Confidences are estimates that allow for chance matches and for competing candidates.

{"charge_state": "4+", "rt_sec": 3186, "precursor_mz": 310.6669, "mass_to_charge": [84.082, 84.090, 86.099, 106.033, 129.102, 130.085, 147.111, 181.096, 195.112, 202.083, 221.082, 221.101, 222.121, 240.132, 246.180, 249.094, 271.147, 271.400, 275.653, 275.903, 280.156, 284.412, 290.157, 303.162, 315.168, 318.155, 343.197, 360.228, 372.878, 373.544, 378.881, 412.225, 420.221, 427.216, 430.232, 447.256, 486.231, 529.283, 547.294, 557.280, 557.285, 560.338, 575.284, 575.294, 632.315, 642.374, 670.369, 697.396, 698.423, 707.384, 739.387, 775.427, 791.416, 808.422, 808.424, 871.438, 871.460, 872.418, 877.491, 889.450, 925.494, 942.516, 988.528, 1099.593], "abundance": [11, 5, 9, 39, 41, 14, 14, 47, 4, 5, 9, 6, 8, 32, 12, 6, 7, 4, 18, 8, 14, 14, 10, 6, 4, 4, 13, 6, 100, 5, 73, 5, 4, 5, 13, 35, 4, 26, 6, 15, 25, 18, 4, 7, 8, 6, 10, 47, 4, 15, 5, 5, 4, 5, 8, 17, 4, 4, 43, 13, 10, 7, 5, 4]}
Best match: [Carbamidomethyl]-EKPMHISNVK
Match confidence: 50%
Other possibilities: EK[Carbamidomethyl]PMHISNVK - 10%; E[Carbamidomethyl]KPMHISNVK - 10%; none of these - 30%
Precursor neutral mass: 1238.638 Da
Peak identities (top candidate):
m/z 147.11: y1
m/z 246.18: y2
m/z 360.23: y3
m/z 447.26: y4
m/z 560.34: y5
m/z 697.40: y6
m/z 925.49: y8
m/z 315.17: b2
m/z 412.23: b3
m/z 129.10: y1-H2O
m/z 130.09: y1-NH3
m/z 343.20: y3-NH3
m/z 430.23: y4-NH3
m/z 84.08: Imm-K-NH3
m/z 86.10: Imm-L/I

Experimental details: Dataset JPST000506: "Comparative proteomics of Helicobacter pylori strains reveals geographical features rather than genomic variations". Sample details: organism: Helicobacter pylori. Peptides were generated by digestion with trypsin.